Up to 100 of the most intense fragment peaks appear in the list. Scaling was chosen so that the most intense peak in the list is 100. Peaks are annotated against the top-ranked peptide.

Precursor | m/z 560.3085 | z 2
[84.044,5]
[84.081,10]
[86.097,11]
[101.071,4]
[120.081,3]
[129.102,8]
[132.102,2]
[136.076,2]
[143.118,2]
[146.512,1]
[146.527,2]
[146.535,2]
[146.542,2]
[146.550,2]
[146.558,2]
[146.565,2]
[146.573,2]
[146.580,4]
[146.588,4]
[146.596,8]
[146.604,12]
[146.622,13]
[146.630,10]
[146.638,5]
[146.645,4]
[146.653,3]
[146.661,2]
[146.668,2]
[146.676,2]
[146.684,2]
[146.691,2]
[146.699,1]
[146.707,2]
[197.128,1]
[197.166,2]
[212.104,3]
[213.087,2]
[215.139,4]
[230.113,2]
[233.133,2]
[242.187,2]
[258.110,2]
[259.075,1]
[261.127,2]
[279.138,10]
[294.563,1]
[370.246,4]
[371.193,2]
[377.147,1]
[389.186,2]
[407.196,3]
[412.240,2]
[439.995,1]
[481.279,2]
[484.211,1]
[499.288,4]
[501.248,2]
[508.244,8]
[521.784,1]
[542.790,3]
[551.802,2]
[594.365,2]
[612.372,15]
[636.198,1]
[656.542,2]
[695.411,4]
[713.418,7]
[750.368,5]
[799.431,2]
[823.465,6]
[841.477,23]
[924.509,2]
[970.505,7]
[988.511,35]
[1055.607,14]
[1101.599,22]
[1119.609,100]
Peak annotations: 132.102 [y1 +L]; 279.138 [y2 +M[+15.9949]]; 407.196 [y3 +Q]; 508.244 [y4 +T]; 750.368 [y6 +EL]; 242.187 [b2 +KI]; 370.246 [b3 +Q]; 499.288 [b4 +E]; 612.372 [b5 +L]; 713.418 [b6 +T]; 841.477 [b7 +Q]; 988.511 [b8 +M[+15.9949]]; 215.139 [y2-CH4SO]; 261.127 [y2-H2O]; 389.186 [y3-H2O]; 481.279 [b4-H2O]; 594.365 [b5-H2O]; 695.411 [b6-H2O]; 823.465 [b7-H2O]; 412.240 [b7-H2O^2]; 970.505 [b8-H2O]; 1119.609 [prec]; 371.193 [IQE internal]; 377.147 [TQM[+15.9949] internal]; 84.044 [E-H2O immonium]; 84.081 [K-NH3 immonium]; 86.097 [L/I immonium]; 101.071 [Q immonium]
Matches:
* KIQELTQM[+15.9949]L - 0.99
Modifications: oxidation on M8; Chemical formula: C48H86N12O16S; Monoisotopic mass: 1118.6005 Da; Precursor error: +1.7 ppm; Explained intensity: 62%; Cleavages seen: 7 of 8; Protein's organism: Homo sapiens; Observed mass: 1118.602 Da

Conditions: Organism(s): Homo sapiens. Experimental condition: run type: fraction series; strain: SK-N-MC expressing HLA-A*02:01; material: cells; health: Ewing sarcoma; treatment: untreated; extract: HLA class I peptides (bb7.2 immunoprecipitation); fraction: 5. No enzymatic digestion preceded the measurement of these peptides. Acquired on Orbitrap Fusion.